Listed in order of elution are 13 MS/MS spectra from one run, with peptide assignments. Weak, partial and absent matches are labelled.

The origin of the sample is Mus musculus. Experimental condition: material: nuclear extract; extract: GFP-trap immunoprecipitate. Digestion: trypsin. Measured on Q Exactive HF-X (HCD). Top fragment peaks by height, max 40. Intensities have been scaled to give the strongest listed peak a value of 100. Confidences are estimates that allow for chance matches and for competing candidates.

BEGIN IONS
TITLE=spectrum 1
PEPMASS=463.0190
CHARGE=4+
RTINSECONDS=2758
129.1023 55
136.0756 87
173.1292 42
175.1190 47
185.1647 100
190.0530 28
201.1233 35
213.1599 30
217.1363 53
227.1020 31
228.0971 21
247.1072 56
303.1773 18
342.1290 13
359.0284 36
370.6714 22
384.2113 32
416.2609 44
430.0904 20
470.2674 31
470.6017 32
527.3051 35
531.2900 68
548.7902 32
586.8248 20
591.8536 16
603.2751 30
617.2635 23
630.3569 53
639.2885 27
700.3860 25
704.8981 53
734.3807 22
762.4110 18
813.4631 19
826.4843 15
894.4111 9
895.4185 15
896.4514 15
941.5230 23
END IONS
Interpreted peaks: y4 527.3051, y7 +SLV 826.4843, y8 +D 941.5230, y10^2 +IK 591.8536, y12^2 +PE 704.8981, y12^3 470.2674, y13^2 +D 762.4110, b2 +IV 213.1599, y1-H2O 129.1023, a2 185.1647, int DPE 342.1290, y12^3 isotope 470.6017
ID: IVIDPEIKDSLVSHRK
Match confidence: 90%
Probable second peptide in the scan: QYSIEHVDLGAR (3+), giving y1 175.1190, y3 303.1773, y4 416.2609, y5 531.2900, y6 630.3569

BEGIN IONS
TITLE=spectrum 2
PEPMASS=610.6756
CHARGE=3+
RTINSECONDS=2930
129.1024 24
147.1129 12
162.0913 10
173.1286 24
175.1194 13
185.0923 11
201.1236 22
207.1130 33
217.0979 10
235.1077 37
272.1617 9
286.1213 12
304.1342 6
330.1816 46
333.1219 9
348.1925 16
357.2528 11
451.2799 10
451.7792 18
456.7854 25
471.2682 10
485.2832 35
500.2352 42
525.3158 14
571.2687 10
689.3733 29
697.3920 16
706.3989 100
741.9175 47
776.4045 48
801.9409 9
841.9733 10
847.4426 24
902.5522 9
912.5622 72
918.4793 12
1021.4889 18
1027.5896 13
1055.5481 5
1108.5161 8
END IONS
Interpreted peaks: y1 +K 147.1129, y3 +PL 357.2528, y8 912.5622, y8^2 456.7854, y9 +D 1027.5896, y13^2 706.3989, y14^2 +A 741.9175, y16^2 +SI 841.9733, b2 +FS 235.1077, b3 +I 348.1925, y1-H2O 129.1024, y13-H2O^2 697.3920, b2-H2O 217.0979, b3-H2O 330.1816, a2 207.1130, int SI-CO 173.1286, int PS 185.0923, int SI 201.1236, int SIA 272.1617, int PSSLD 500.2352
ID: FSIAPSSLDPSSRKPLK
Match confidence: 99%

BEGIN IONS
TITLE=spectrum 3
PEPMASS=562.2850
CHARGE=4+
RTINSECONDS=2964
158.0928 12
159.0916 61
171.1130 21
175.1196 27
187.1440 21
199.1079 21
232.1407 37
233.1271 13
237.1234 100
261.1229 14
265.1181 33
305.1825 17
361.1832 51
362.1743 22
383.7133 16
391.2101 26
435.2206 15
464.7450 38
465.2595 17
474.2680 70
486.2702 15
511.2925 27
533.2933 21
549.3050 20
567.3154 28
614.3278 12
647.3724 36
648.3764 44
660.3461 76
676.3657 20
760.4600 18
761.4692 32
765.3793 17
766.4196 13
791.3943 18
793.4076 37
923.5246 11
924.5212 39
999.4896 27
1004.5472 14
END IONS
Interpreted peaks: y1 +R 175.1196, y2 +G 232.1407, y3 +E 361.1832, y4 +L 474.2680, y5 +W 660.3461, b2 +TY 265.1181, y1-NH3 158.0928, b17-NH3^2 999.4896, a2 237.1234, immonium W 159.0916
ID: TYEAIAKHNEVQTTWLEGR
Match confidence: 90%

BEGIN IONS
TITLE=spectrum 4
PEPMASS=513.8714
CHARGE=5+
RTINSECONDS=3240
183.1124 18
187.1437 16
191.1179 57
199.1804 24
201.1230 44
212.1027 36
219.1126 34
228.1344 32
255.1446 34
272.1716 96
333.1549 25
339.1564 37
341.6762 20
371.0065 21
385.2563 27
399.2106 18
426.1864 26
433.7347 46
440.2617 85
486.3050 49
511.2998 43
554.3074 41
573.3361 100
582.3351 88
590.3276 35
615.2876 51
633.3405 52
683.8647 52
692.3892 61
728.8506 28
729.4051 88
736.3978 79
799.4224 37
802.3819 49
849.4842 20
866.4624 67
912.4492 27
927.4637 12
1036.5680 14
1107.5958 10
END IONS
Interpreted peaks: y2 +PR 272.1716, y3 +I 385.2563, y4 +T 486.3050, y5 +S 573.3361, y6 +Y 736.3978, y7 +L 849.4842, b14^2 802.3819, y2-NH3 255.1446
ID: FSDLKLNGPQDHNHLLYSTIPR
Match confidence: 90%

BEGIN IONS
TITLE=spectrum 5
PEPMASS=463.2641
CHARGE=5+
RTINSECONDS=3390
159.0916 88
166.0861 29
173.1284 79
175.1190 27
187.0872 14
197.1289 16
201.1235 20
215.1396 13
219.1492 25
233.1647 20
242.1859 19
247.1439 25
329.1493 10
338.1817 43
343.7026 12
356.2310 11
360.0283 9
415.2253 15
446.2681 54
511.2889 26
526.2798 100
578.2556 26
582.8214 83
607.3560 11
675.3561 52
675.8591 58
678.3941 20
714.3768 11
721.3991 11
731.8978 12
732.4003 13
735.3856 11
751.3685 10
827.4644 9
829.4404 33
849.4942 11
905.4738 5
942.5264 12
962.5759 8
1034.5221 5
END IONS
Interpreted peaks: y1 +R 175.1190, y2 +Y 338.1817, y8^2 526.2798, y9^2 +L 582.8214, y10^2 +W 675.8591, y11^2 +L 732.4003, b2 +LK 242.1859, b3 +N 356.2310, b8 849.4942, b9 +L 962.5759, y8-NH3 1034.5221, b6-NH3 678.3941, int PKNPGL 607.3560, immonium W 159.0916
ID: LKNPKNPGLWLESVRLEYR
Match confidence: 90%

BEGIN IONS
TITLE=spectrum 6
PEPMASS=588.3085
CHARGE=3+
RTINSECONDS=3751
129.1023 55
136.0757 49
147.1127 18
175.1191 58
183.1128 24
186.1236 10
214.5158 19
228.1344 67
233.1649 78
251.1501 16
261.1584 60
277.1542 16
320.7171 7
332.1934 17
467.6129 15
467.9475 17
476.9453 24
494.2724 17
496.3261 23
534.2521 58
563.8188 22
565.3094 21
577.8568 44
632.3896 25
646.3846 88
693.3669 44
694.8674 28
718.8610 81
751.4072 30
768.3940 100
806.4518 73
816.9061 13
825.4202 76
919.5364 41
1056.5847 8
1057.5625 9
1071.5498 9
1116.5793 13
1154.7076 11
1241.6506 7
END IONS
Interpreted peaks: y1 +R 175.1191, y4 +PMM 534.2521, y12^2 718.8610, y13^2 +V 768.3940, y14^2 +N 825.4202, b2 +IN 228.1344, b9^2 494.2724, b10 +E 1116.5793, y14-NH3^2 816.9061
ID: INVGTRFQAEIPMMR
Match confidence: 99%

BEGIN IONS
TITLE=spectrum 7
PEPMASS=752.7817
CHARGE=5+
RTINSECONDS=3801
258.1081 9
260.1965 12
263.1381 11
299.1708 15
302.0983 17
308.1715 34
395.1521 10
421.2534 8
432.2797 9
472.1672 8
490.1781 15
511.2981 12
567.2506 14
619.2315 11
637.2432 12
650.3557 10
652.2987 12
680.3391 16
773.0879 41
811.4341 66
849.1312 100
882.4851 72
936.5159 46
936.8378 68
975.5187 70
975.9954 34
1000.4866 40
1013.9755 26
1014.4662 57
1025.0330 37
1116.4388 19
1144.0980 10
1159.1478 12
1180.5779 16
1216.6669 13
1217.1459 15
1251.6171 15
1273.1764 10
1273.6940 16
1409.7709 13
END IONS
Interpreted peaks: y2 +LK 260.1965, y4 +TA 432.2797, y14 1409.7709, y23^2 1159.1478, y23^3 773.0879, y24^2 +D 1216.6669, y24^3 811.4341, y25^2 +L 1273.1764, y25^3 849.1312, y27^3 +YV 936.5159, b5 490.1781, b6 +F 637.2432, b10 1116.4388, b5-H2O 472.1672, b6-H2O 619.2315, int LGQ 299.1708, int ADD 302.0983, int GHI 308.1715, int GHIL 421.2534
ID: TSADDFSTQYVLDGSGHILSQKPSHLGQGTTVTALK
Match confidence: 90%

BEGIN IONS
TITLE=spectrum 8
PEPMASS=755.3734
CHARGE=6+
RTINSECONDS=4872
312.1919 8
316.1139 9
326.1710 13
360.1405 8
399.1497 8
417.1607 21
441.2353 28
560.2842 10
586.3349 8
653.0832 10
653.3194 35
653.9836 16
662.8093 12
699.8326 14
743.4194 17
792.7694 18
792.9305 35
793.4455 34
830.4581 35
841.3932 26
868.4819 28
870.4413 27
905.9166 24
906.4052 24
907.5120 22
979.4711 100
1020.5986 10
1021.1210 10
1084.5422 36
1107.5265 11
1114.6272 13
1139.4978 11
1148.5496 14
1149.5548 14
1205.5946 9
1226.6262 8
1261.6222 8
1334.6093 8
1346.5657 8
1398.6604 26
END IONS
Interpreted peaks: y8 979.4711, y9 +Q 1107.5265, y12 +PGH 1398.6604, y12^2 699.8326, y17^3 653.3194, y19^2 +PL 1084.5422, y21^2 +LE 1205.5946, b10 1148.5496, b12 +GE 1334.6093, int IPT 312.1919, int GEE 316.1139, int EVP 326.1710, int EET 360.1405, int GEET 417.1607, int PTLE 441.2353, int PPHEV 560.2842, b10 isotope 1149.5548
ID: SLFGEDEKELGEETEIIPTLEPLPPHEVPGHQSVFMNEPR
Match confidence: 60%

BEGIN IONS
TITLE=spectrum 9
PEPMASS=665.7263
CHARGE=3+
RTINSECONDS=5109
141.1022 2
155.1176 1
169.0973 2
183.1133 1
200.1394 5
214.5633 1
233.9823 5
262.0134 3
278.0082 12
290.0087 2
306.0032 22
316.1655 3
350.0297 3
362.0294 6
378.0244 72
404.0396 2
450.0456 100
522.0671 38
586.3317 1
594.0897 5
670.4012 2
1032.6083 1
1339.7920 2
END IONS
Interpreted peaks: y12 1339.7920, y12^2 670.4012, a2 200.1394
ID: NIPAFLPNVLSLKEALQK
Match confidence: 60%

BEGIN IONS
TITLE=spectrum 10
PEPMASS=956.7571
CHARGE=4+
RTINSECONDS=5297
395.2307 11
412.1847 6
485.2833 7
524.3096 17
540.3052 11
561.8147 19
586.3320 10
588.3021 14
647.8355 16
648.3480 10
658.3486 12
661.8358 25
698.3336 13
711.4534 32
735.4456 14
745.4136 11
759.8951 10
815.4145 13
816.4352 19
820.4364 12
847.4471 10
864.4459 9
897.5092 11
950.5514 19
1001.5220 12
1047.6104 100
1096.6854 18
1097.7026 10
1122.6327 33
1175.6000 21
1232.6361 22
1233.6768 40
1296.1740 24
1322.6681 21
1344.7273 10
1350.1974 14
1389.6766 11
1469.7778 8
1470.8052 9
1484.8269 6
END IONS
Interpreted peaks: y3 +FTK 395.2307, y8 950.5514, y9 +P 1047.6104, y9^2 524.3096, y10 +W 1233.6768, y33^3 1232.6361, b12 1175.6000, b12^2 588.3021, b13 +F 1322.6681, b13^2 661.8358, b15^2 +PV 759.8951, b16^2 +L 816.4352, b25^2 1296.1740, b25^3 864.4459, y11-NH3 1344.7273, b7-H2O 658.3486, int PSELL 540.3052
ID: AGQGPKHPTGPFFPVLSKDESTALQWPSELLIFTK
Match confidence: 90%

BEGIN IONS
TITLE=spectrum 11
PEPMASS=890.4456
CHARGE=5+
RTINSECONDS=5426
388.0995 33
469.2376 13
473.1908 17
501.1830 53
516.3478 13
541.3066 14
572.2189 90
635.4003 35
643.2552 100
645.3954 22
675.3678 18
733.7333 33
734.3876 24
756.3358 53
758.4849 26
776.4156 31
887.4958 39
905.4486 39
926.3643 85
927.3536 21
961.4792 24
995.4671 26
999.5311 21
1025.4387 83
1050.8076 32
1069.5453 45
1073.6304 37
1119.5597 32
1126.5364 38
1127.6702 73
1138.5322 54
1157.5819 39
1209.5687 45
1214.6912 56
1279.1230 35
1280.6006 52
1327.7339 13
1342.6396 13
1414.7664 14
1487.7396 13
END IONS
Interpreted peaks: y4 516.3478, y5 +E 645.3954, y6 +I 758.4849, y9 +SVE 1073.6304, y19^3 733.7333, y17-NH3^2 999.5311, b11-H2O 1342.6396
ID: M(ox)EPENKYLPELMAEKDSLDPSFTHAMQLLSVEIEKIQK
Match confidence: 35%
Alternative assignments: MEPENKYLPELMAEKDSLDPSFTHAM(ox)QLLSVEIEKIQK (15%); MEPENKYLPELM(ox)AEKDSLDPSFTHAMQLLSVEIEKIQK (10%)
The fragments leave the site open.

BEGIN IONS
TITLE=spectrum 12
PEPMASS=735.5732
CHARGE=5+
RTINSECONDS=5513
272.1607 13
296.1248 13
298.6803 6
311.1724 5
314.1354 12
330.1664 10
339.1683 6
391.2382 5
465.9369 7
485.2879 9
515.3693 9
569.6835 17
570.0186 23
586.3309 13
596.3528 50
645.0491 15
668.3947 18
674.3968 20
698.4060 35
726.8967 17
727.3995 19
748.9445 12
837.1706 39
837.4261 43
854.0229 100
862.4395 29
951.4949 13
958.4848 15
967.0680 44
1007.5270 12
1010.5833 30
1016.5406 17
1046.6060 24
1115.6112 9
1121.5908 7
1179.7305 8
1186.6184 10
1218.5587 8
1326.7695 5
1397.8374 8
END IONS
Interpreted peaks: y5 596.3528, y5^2 298.6803, y7^2 +GK 391.2382, y16^2 1007.5270, y18^2 +DI 1121.5908, b3 +DIT 330.1664
ID: DITPQTFHSYLEDIINYRWELEEGKPNPLR
Match confidence: 60%
Probable second peptide in the scan: LASPEPLVAFSHLVLDKLVR (3+), giving b3 272.1607, y4 515.3693, y10 1179.7305, y12 1397.8374

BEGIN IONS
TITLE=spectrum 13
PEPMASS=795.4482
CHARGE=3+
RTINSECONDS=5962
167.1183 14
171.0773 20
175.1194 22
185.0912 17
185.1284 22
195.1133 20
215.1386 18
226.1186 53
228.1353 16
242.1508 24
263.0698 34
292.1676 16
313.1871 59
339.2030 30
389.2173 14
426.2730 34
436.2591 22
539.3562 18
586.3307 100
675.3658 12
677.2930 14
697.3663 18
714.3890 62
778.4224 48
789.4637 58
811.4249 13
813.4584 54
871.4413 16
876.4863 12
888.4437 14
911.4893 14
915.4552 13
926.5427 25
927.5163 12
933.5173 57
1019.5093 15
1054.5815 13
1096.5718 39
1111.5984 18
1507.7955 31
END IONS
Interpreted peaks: y1 +R 175.1194, y7 789.4637, y8 +S 876.4863, y9 +G 933.5173, y10 +Y 1096.5718, y14 1507.7955, b2 +AL 185.1284, b3 +Q 313.1871, b4 +I 426.2730, b5 +L 539.3562, y13-NH3^2 697.3663, b2-H2O 167.1183, int LPQ 339.2030, int PQIP 436.2591
ID: ALQILPQIPSNLYGSPGSIFIR
Match confidence: 90%